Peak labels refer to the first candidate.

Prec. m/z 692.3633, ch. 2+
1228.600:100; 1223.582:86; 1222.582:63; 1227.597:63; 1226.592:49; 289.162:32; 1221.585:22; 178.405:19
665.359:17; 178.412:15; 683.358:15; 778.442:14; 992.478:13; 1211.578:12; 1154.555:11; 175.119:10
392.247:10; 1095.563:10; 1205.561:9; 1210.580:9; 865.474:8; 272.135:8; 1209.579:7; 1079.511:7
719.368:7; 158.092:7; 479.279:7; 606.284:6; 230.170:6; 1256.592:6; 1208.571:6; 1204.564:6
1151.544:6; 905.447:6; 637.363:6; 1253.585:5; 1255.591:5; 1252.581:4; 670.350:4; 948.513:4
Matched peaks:
175.119 y1 +R
289.162 y3 +GG
606.284 y6 +STE
719.368 y7 +L
905.447 y8 +W
992.478 y9 +S
392.247 b1 +[TMTpro]-S
479.279 b2 +S
665.359 b3 +W
778.442 b4 +L
865.474 b5 +S
1095.563 b7 +TE
158.092 y1-NH3
272.135 y3-NH3
948.513 b6-H2O
637.363 a3
683.358 p-H2O++
Assignment: [TMTpro]-SSWLSTEGGR, 99%
Chemical formula: C53[13C]7H95N15[15N]2O20 | Error: +0.4 ppm | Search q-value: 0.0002 | Species: Homo sapiens | Neutral mass: 1382.712 Da | Residues the ladder does not order: T6-E7

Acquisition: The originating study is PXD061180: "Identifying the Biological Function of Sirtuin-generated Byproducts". The sample comes from Homo sapiens. Recorded for this sample: strain: HCT116; material: cell lysate; extract: soluble fraction after 48-58 °C heat gradient; multiplexed treatments: water control, O-acetyl-ADP-ribose, ADP-ribose, nicotinamide, NAD, AMP (1 mM each). Digestion enzyme: trypsin. Fragment spectra were generated by HCD and measured on Orbitrap Fusion Lumos.